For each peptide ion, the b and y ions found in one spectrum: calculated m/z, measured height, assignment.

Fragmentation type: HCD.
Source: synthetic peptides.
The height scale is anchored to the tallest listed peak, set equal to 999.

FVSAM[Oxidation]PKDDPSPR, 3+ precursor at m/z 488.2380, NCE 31
175.119 40 y1
247.144 90 b2
272.172 20 y2
456.257 999 y4
529.750 60 y9²⁺
565.269 30 y10²⁺
571.283 50 y5
608.785 320 y11²⁺
658.319 80 y12²⁺
686.310 50 y6
814.405 20 y7
911.458 280 y8

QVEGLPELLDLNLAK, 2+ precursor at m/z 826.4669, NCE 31
147.113 30 y1
218.150 50 y2
228.134 160 b2
331.234 20 y3
357.177 60 b3
414.198 120 b4
445.277 90 y4
527.282 90 b5
558.361 150 y5
563.329 160 y10²⁺
673.388 100 y6
786.472 100 y7
866.462 10 b8
899.556 100 y8
979.546 30 b9
1028.599 40 y9
1125.651 999 y10
1238.735 30 y11
1295.757 90 y12
1424.800 140 y13

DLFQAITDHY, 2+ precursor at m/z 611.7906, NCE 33
182.081 270 y1
229.118 480 b2
319.140 420 y2
376.187 130 b3
434.167 140 y3
535.215 410 y4
575.282 90 b5
648.299 460 y5
719.336 999 y6
847.394 280 y7
994.463 380 y8

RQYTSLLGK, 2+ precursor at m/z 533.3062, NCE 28
147.113 460 y1
204.134 909 y2
317.218 270 y3
430.302 30 y4
549.278 40 b4
636.310 270 b5
749.394 879 b6
781.445 30 y7
862.478 999 b7
909.504 50 y8
919.500 509 b8

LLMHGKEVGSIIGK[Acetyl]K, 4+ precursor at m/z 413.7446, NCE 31
147.113 200 y1
227.175 170 b2
244.166 130 y4²⁺
317.218 200 y2
374.240 999 y3
487.324 529 y4
495.275 60 b4
526.781 90 b10²⁺
552.296 20 b5
600.408 30 y5
680.391 20 b6
809.434 20 b7
908.502 30 b8
1052.556 60 b10

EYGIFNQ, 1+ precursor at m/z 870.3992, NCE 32
147.076 601 y1
261.119 726 y2
293.113 272 b2
350.135 999 b3
408.188 409 y3
463.219 204 b4

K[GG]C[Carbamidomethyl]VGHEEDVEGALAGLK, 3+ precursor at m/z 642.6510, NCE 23
147.113 90 y1
317.218 90 y3
348.666 90 b5²⁺
379.724 30 y8²⁺
388.255 120 y4
403.176 100 b2
413.187 240 b6²⁺
429.258 80 y9²⁺
477.709 400 b7²⁺
501.340 80 y5
535.222 909 b8²⁺
572.377 100 y6
584.756 999 b9²⁺
615.814 60 y12²⁺
629.398 909 y7
649.278 989 b10²⁺
677.788 140 b11²⁺
684.344 70 y13²⁺
696.325 150 b5
712.854 330 y14²⁺
713.307 230 b12²⁺
758.441 949 y8
762.389 430 y15²⁺
769.849 160 b13²⁺
805.367 120 b14²⁺
825.367 60 b6
833.878 130 b15²⁺
842.404 220 y16²⁺
890.420 70 b16²⁺
972.536 250 y10
1069.437 90 b8
1101.579 160 y11
1168.505 60 b9
1230.621 80 y12

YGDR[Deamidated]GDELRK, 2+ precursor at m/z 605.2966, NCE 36
147.113 40 y1
221.092 180 b2
303.214 60 y2
336.119 280 b3
359.198 60 y6²⁺
416.298 180 y3
437.741 20 y7²⁺
495.254 10 y8²⁺
523.765 30 y9²⁺
545.341 250 y4
660.367 120 y5
717.389 999 y6
874.474 20 y7
989.501 10 y8
1046.522 30 y9

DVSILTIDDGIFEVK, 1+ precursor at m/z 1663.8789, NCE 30
246.181 140 y2
302.135 190 b3
415.219 350 b4
522.292 729 y4
528.303 250 b5
629.350 210 b6
692.398 999 y6
807.425 529 y7
922.452 529 y8
1035.536 250 y9
1136.583 240 y10

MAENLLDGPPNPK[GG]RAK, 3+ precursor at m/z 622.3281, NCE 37
147.113 80 y1
203.085 539 b2
218.150 60 y2
332.127 200 b3
357.224 80 y5²⁺
374.251 160 y3
446.170 70 b4
462.772 160 y7²⁺
511.299 659 y8²⁺
539.809 969 y9²⁺
559.254 100 b5
597.323 380 y10²⁺
616.389 40 y4
653.865 420 y11²⁺
710.407 150 y12²⁺
713.442 919 y5
767.428 100 y13²⁺
827.485 200 y6
831.950 100 y14²⁺
867.468 160 y15²⁺
924.537 999 y7
1021.590 470 y8
1078.612 849 y9
1193.639 480 y10
1306.723 140 y11

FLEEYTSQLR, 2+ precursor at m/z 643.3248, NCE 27
175.119 80 y1
261.160 689 b2
288.203 80 y2
384.206 40 y6²⁺
390.202 200 b3
416.262 70 y3
503.294 280 y4
513.249 30 y8²⁺
519.245 120 b4
569.791 40 y9²⁺
604.341 500 y5
682.308 30 b5
767.405 549 y6
896.447 509 y7
1025.490 999 y8
1138.574 70 y9

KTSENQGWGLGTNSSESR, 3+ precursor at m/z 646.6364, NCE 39
159.095 999 b3²⁺
175.119 519 y1
230.150 60 b2
262.151 629 y2
280.637 40 b5²⁺
344.667 30 b6²⁺
373.177 50 b7²⁺
391.194 160 y3
446.225 80 b4
478.226 280 y4
494.728 40 b9²⁺
560.267 90 b5
565.258 529 y5
679.301 559 y6
688.326 70 b6
745.348 200 b7
780.348 290 y7
837.370 989 y8
931.427 30 b8
950.454 120 y9
988.448 210 b9
1007.475 340 y10

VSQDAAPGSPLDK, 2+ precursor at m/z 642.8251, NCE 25
147.113 10 y1
187.108 40 b2
262.140 20 y2
315.166 20 b3
357.195 20 y7²⁺
430.193 70 b4
472.277 110 y4
501.230 70 b5
549.775 120 y11²⁺
559.309 20 y5
572.267 150 b6
593.291 50 y12²⁺
616.330 30 y6
713.383 999 y7
784.420 290 y8
813.374 30 b9
855.457 140 y9
970.484 200 y10
1098.543 30 y11
1185.575 30 y12